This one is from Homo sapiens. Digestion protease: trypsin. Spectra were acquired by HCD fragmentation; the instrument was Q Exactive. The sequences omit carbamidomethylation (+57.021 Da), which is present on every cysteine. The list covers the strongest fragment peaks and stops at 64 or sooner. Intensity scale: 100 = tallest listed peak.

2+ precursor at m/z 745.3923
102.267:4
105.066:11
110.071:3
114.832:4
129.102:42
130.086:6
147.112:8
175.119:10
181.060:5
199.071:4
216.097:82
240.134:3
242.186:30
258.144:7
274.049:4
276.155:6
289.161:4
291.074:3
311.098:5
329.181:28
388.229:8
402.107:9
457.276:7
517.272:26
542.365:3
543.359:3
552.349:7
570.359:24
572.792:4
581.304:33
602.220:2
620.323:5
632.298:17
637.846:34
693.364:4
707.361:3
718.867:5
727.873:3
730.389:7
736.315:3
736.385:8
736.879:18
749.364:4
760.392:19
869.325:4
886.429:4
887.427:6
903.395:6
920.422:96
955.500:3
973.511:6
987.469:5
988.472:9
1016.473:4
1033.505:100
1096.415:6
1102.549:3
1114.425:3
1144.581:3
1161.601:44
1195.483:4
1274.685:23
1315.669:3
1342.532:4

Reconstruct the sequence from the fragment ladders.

Precursor neutral mass is 1488.770 Da (m/z 745.3923, charge state 2+).

From a start of water plus a proton (19.018), the y ions read from the C-terminal end:
y1 175.119: +156.101 = R
y2 289.161: +114.042 = N
y3 388.229: +99.068 = V
y4 517.272: +129.043 = E
y5 632.298: +115.026 = D
y6 760.392: +128.094 = K
y7 920.422: +160.030 = C(+57.02)
y8 1033.505: +113.083 = L/I
y9 1161.601: +128.096 = K
y10 1274.685: +113.084 = L/I
Intact peptide (MH+) less the final y ion: 215.09 = tentatively N + T, or Q + S, order unknown

b-ion series, N-terminus onward, starting at 1.007 (a proton):
b2 216.097: +215.090 = tentatively N + T, or Q + S, order unknown
b3 329.181: +113.084 = L/I
b4 457.276: +128.095 = K
b5 570.359: +113.083 = L/I
b6 730.389: +160.030 = C(+57.02)
b8 973.511: +243.122 = tentatively D + K, or R + S, order unknown
b9 1102.549: +129.038 = E
b11 1315.669: +213.120 = tentatively G + R, or N + V, order unknown
The gap from the last b ion to the whole peptide (MH+, less water) is 156.10, which corresponds to R

Together the steps give {215.090}LKLCKDEVNR, with each open stretch written as its mass. Read L as L or I.

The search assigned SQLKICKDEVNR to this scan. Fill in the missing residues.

SQ accounts for the 215.090 gap (calc. 215.091).
Whole peptide: calculated 1488.772 Da, measured 1488.770.

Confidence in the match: firm
Annotation: 175.119 [y1], 199.071 [b2-17], 216.097 [b2], 242.186 [int. LK], 289.161 [y2], 329.181 [b3], 388.229 [y3], 457.276 [b4], 517.272 [y4], 542.365 [a5], 552.349 [b5-18], 570.359 [b5], 572.792 [y9-17^2+], 581.304 [y9^2+], 632.298 [y5], 637.846 [y10^2+], 693.364 [y11-17^2+], 730.389 [b6], 736.385 [parent-18^2+], 736.879 [parent-17^2+], 760.392 [y6], 903.395 [y7-17], 920.422 [y7], 955.500 [b8-18], 973.511 [b8], 1016.473 [y8-17], 1033.505 [y8], 1102.549 [b9], 1144.581 [y9-17], 1161.601 [y9], 1274.685 [y10], 1315.669 [b11]